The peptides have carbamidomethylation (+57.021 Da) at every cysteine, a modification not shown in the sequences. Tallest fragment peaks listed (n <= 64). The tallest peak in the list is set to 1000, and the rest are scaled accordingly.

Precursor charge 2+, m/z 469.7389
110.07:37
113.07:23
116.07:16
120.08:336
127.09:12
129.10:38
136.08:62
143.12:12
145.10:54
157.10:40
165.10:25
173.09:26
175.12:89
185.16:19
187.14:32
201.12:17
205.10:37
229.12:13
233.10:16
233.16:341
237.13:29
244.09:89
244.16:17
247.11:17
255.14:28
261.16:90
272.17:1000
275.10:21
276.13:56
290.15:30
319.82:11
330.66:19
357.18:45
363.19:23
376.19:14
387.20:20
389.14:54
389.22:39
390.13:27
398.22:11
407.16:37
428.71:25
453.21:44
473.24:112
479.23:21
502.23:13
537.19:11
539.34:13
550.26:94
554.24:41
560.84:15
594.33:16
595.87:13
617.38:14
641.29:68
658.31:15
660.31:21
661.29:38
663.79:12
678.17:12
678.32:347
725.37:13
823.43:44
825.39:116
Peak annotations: [(120.08, "Imm-F"), (136.08, "Imm-Y"), (175.12, "y1"), (233.16, "a2"), (255.14, "y2-17"), (261.16, "b2"), (272.17, "y2"), (276.13, "internal FQ"), (330.66, "y5-18^2+"), (387.20, "y3"), (389.22, "b3"), (407.16, "internal QYD"), (550.26, "y4"), (660.31, "y5-18"), (661.29, "y5-17"), (678.32, "y5"), (825.39, "y6")]
Peptide call: LFQYDPR [99%]
Modifications: none | Theoretical neutral mass: 937.4658 Da | Precursor error: -2.7 ppm | Share of listed intensity explained: 68% | Organism: Homo sapiens | Neutral mass: 937.463 Da | Stretches of unproven order: none

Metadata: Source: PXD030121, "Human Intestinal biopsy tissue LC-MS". organism=Homo sapiens. Experimental condition: material: colon biopsy tissue; clinical group: severe ulcerative colitis; treatment: none (no infliximab history). Proteins were proteolysed with trypsin. Recorded with HCD fragmentation (instrument: Orbitrap Exploris 480).